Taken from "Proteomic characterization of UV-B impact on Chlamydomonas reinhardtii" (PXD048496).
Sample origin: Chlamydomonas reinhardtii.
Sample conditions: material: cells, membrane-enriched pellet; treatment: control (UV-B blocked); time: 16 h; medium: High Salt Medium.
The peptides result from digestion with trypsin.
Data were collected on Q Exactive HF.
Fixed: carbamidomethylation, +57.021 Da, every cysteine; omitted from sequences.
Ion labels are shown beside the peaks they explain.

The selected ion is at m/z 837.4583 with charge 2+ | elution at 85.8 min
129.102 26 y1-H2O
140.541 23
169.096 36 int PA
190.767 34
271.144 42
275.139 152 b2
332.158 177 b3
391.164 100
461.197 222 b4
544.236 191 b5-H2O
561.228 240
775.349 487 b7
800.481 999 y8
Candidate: (fo)-FVGETNVVPATSLLAK, uncertain
Measured neutral mass: 1672.902 Da